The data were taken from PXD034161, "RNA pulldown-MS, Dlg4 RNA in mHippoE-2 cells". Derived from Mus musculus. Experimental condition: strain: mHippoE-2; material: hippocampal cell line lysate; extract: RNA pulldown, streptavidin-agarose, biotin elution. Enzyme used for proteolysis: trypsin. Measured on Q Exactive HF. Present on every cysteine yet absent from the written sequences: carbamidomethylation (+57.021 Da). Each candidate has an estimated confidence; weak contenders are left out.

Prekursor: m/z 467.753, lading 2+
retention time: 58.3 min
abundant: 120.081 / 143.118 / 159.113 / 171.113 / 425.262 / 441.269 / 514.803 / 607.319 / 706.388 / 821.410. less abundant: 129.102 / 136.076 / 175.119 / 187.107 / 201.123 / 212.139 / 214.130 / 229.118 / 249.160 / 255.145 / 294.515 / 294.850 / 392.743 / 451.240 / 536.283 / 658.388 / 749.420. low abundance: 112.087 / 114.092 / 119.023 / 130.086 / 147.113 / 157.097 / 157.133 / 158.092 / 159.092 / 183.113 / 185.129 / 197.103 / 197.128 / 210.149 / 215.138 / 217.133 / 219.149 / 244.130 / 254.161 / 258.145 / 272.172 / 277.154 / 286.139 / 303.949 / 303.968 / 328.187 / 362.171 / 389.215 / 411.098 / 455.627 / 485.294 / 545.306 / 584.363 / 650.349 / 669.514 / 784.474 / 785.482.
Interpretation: IDVAFVDR (prob. 0.99)
Explained intensity: 30% | Bonds covered: 6 of 7 | Source protein: Pachytene checkpoint protein 2 homolog (Trip13, Q3UA06) | Organism: Mus musculus | Precursor neutral mass: 933.491 Da | Order not fixed by the main ion series: V6-D7
Peak labels: imm(R-NH3) at 112.087 | imm(F) at 120.081 | y1-NH3 at 158.092 | y1 at 175.119 | a2 at 201.123 | b2 at 229.118 | internal DVA at 286.139 | b3 at 328.187 | internal FVD at 362.171 | y3 at 389.215 | y4 at 536.283 | y5 at 607.319 | y6 at 706.388 | y7 at 821.410